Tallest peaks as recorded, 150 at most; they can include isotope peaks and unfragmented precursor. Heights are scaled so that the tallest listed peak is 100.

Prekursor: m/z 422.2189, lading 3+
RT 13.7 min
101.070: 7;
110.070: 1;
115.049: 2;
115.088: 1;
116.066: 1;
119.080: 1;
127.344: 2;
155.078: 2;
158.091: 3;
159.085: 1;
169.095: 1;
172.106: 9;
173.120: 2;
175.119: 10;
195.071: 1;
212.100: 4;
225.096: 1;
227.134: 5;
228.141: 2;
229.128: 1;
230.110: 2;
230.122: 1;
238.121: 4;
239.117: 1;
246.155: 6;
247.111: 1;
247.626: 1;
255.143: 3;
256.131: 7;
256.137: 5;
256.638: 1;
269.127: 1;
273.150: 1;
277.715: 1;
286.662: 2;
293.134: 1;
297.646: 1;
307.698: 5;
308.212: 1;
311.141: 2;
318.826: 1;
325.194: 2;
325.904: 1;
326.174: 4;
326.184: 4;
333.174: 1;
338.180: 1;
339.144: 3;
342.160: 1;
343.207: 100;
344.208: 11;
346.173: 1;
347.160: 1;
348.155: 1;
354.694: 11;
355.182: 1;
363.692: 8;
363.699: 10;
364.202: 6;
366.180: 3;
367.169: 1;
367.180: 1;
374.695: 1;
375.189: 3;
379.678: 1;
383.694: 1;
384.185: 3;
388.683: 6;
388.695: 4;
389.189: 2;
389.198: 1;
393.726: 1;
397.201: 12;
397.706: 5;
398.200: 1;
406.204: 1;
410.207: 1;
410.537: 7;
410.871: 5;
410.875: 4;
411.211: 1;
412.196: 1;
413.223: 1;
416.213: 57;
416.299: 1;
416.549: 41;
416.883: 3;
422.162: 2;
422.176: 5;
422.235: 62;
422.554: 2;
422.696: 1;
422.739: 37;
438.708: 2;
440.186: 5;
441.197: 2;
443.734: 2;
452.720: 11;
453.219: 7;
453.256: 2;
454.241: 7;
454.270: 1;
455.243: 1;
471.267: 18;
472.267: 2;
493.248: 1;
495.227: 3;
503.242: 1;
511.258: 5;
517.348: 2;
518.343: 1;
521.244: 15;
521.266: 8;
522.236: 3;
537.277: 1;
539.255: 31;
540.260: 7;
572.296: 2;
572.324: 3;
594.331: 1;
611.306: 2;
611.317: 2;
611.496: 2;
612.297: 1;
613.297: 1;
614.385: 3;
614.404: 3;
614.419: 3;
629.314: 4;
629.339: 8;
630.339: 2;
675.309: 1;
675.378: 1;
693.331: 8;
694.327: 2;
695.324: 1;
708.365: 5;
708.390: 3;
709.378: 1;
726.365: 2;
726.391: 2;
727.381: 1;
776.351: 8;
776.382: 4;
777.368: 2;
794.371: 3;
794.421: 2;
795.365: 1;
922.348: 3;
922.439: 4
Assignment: GGSHTVPGTQPAR [firm]
PTMs: none; Elemental formula: C52H85N19O18; Bonds covered: 10 of 12; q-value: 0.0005; Precursor neutral mass: 1263.635 Da
Annotated peaks: y1 +R 175.119, y2 +A 246.155, y3 +P 343.207, y3(2+) 172.106, y4 +Q 471.267, y5 +T 572.324, y5(2+) 286.662, y6 +G 629.339, y7 +P 726.391, y7(2+) 363.699, y8(2+) +V 413.223, b2 +GG 115.049, b4 +SH 339.144, b5 +T 440.186, b6 +V 539.255, b8 +PG 693.331, b8(2+) 347.160, b9 +T 794.371, b10 +Q 922.439, y1-NH3 158.091, y2-H2O 228.141, y2-NH3 229.128, y3-H2O 325.194, y3-NH3 326.184, y4-H2O 453.256, y4-NH3 454.241, y6-H2O 611.317, y6-NH3 612.297, y7-H2O 708.390, y7-NH3 709.378, y7-H2O(2+) 354.694, y7-NH3(2+) 355.182, b6-H2O 521.244, b8-H2O 675.309, b9-H2O 776.382, b9-H2O(2+) 388.683, b10-H2O(2+) 452.720, a4 311.141, a5 412.196, a6 511.258, prec-H2O(3+) 416.213, internal PG 155.078, internal PA 169.095, internal TQ-H2O 212.100, internal SH 225.096, internal TQ 230.110, internal PGT-H2O 238.121, internal HT 239.117, internal PGT 256.131, internal HTV 338.180, internal PGTQ 384.185, internal TQPA 398.200, imm Q 101.070, imm H 110.070, y3 iso1 344.208, y7(2+) iso1 364.202, b9-H2O(2+) iso1 389.189, prec-H2O(3+) iso1 416.549, prec-H2O(3+) iso2 416.883, b5 iso1 441.197, b10-H2O(2+) iso1 453.219, y4-NH3 iso1 455.243, y4 iso1 472.267, b6 iso1 540.260, y6 iso1 630.339, b8 iso1 694.327, b8 iso2 695.324, b9 iso1 795.365

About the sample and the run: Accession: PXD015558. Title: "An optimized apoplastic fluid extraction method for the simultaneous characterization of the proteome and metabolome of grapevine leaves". In terms of species, the sample is from Vitis vinifera. Recorded for this sample: material: leaf apoplastic fluid; extract: apoplastic proteins, methanol/ammonium acetate precipitated, in-gel trypsin digest. Proteins were subjected to digestion with trypsin. Analysis was carried out on TripleTOF 6600.